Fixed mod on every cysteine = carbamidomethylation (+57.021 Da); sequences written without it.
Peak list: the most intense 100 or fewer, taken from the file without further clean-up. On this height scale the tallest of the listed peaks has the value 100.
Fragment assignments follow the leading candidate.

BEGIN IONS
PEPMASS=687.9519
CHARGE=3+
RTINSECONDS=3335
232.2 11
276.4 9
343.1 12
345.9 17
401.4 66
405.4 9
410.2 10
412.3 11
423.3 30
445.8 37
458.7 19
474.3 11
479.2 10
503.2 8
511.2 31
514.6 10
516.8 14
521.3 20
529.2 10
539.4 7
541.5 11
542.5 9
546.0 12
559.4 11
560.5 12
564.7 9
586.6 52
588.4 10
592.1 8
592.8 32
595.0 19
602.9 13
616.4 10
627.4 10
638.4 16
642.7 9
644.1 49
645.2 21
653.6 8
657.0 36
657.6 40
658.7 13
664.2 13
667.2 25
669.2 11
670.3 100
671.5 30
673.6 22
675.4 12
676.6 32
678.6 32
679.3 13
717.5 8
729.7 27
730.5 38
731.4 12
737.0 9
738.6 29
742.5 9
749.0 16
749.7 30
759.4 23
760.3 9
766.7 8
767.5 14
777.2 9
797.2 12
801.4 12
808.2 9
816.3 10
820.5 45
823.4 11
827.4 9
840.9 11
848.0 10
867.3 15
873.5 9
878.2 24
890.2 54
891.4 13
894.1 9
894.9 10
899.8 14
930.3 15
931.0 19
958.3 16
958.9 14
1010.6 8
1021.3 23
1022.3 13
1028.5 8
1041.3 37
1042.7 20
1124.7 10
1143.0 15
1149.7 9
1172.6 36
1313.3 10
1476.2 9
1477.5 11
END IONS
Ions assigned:
423.3	y3
1041.3	y7
1172.6	y8
586.6	y8^2
678.6	y10^2
808.2	y12^2
546.0	b5
777.2	b7
890.2	b8
445.8	b8^2
1021.3	b9
511.2	b9^2
592.8	b10^2
1313.3	b11
657.6	b11^2
820.5	b13^2
894.1	b14^2
958.3	b15^2
529.2	b5-17
891.4	b8 isotope
1022.3	b9 isotope
Candidate sequences:
  CNN(deam)GVCAIMYEYYFEK | 75%
  CN(deam)NGVCAIMYEYYFEK | 25%

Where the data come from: The analysed material came from Verticillium longisporum. Conditions of this sample: strain: Vl43; material: culture supernatant (exoproteome); medium: simulated xylem medium; time: 4 days in test medium after 4 days pre-culture. Peptides were generated by digestion with trypsin. The peptide ions were fragmented by CID; the mass spectrometer was LTQ Orbitrap Velos. The fragment scans are low resolution (about ±0.5 m/z).